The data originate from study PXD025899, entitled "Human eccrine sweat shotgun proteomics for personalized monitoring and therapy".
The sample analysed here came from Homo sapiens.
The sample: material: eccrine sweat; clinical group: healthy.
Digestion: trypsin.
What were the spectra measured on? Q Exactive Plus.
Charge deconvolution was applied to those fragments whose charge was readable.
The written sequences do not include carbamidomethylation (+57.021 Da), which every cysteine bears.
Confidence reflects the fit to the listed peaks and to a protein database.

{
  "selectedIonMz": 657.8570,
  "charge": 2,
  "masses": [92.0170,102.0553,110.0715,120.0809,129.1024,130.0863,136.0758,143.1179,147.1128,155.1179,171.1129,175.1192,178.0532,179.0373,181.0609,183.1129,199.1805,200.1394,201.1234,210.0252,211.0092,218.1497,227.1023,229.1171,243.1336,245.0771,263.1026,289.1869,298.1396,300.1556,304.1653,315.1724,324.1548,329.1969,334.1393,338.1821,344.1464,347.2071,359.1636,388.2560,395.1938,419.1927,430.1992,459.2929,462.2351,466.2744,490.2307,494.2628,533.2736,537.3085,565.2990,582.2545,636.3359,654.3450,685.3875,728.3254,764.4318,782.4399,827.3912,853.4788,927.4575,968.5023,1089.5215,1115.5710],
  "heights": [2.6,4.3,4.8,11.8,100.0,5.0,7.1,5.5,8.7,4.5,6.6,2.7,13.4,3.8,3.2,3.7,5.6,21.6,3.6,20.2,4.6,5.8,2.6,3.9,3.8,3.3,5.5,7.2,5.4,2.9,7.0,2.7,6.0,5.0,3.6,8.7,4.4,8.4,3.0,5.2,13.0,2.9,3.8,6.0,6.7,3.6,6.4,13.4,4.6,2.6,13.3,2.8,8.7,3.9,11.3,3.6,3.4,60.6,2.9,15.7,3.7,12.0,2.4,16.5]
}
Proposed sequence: AKFDAPPEAVAAK
Probability: 99%
Alternatives: none in contention
Modifications: none; Precursor mass error: +1.1 ppm; Share of listed intensity explained: 73%; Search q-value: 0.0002; Source protein: Secretoglobin family 1D member 2 (SCGB1D2, O95969); Taxon: Homo sapiens; Neutral mass: 1313.699 Da; Peptide ends: one end was not made by the enzyme
What each peak is: E immonium at 102.0553, F immonium at 120.0809, y1-H2O at 129.1024, y1-NH3 at 130.0863, int(AV-CO) at 143.1179, y1 at 147.1128, int(AV) at 171.1129, b2-NH3 at 183.1129, b2 at 200.1394, y2-NH3 at 201.1234, y2 at 218.1497, int(PE) at 227.1023, int(FD) at 263.1026, y3 at 289.1869, int(PEA) at 298.1396, int(EAV) at 300.1556, int(PPE) at 324.1548, b3-H2O at 329.1969, int(FDA) at 334.1393, b3 at 347.2071, y4 at 388.2560, int(APPE) at 395.1938, y5 at 459.2929, b4 at 462.2351, int(PPEAV) at 494.2628, b5 at 533.2736, int(PPEAVA) at 565.2990, y7 at 685.3875, y8-H2O at 764.4318, y8 at 782.4399, y9 at 853.4788, b9 at 927.4575, y10 at 968.5023, y11 at 1115.5710